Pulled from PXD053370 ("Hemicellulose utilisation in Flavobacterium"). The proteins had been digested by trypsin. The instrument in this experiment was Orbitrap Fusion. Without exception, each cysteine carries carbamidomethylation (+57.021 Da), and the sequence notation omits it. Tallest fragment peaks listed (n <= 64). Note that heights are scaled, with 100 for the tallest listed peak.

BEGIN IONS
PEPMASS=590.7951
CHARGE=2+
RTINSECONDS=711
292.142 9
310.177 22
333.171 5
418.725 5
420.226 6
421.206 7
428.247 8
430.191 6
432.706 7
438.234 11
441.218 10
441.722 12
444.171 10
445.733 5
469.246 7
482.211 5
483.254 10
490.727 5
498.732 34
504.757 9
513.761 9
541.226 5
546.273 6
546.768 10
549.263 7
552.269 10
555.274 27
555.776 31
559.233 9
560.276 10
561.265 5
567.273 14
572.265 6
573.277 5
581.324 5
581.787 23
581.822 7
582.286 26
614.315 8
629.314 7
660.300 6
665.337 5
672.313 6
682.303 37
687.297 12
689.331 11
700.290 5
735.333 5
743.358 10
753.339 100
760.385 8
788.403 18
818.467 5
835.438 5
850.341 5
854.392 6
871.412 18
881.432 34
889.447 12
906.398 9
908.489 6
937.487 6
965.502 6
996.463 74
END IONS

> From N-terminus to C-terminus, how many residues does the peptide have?
10 residues.

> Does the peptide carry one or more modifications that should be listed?
No, there is none to report.

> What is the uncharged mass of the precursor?
The expression (m/z − 1.00728) × 2 evaluates to 1179.576 Da.

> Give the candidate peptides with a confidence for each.
ALDKADEQYK, probability 99%

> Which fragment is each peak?
y2 310.177
y3-H2O 420.226
y3-NH3 421.206
b4 428.247
int DKAD 430.191
y7-NH3 2+ 432.706
y3 438.234
y7 2+ 441.218
int ADEQ 444.171
y8 2+ 498.732
y9-H2O 2+ 546.273
y9-NH3 2+ 546.768
y4-H2O 549.263
y9 2+ 555.274
y9 2+ iso1 555.776
y4 567.273
p-H2O 2+ 581.787
p-NH3 2+ 582.286
b6 614.315
y5 682.303
y6-H2O 735.333
b7 743.358
y6 753.339
b8-NH3 854.392
b8 871.412
y7 881.432
y8 996.463

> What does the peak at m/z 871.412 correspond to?
What appears at m/z 871.412 is b8, namely the first 8 residues (ALDKADEQ), charge 1+.

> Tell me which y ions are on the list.
y2, y3, y4, y5, y6, y7, y8 and y9.